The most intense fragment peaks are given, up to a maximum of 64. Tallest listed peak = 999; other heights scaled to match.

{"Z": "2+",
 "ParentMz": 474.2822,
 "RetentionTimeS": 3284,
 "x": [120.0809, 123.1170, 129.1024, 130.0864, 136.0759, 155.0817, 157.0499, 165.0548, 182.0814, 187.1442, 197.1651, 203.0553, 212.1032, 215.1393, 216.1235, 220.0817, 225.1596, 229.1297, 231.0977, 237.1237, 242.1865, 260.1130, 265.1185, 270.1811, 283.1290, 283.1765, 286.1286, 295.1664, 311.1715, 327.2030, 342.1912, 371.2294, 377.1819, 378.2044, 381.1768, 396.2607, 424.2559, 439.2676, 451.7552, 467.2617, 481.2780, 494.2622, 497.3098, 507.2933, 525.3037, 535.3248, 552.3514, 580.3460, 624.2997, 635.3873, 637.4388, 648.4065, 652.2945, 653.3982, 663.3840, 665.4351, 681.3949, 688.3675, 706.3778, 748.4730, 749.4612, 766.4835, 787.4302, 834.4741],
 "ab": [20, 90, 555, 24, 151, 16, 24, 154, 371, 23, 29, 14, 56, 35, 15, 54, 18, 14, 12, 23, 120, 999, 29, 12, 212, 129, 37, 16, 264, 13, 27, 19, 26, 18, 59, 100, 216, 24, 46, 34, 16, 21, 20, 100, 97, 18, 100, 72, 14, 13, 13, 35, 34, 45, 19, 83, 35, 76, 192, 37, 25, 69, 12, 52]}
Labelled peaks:
ion	m/z
immonium Y	136.0759
y1+	182.0814
internal-PGG	212.1032
b2-NH3+	225.1596
b2+	242.1865
y2-H2O+	265.1185
internal-GVL	270.1811
y2+	283.1290
internal-KPG	283.1765
internal-PGGV	311.1715
internal-GGVL	327.2030
internal-GVLT	371.2294
y3-H2O+	378.2044
b4+	396.2607
internal-PGGVL	424.2559
internal-PGGVLT	525.3037
b6-NH3+	535.3248
b6+	552.3514
a7+	637.4388
b7-NH3+	648.4065
b7+	665.4351
y7-H2O+	688.3675
y7+	706.3778
b8-H2O+	748.4730
b8-NH3+	749.4612
b8+	766.4835
y8+	834.4741
Call: LKPGGVLTY, high
Elemental formula: C45H74N10O12; Bonds covered: 6 of 8; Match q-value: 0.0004; Neutral mass: 946.550 Da

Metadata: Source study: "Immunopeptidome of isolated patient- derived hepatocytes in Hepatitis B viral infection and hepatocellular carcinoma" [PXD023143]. The specimen is from Homo sapiens. The sample: extract: HLA-I bound peptides (immunoprecipitation). The samples were not digested with a protease. These are HCD spectra acquired on Orbitrap Fusion Lumos.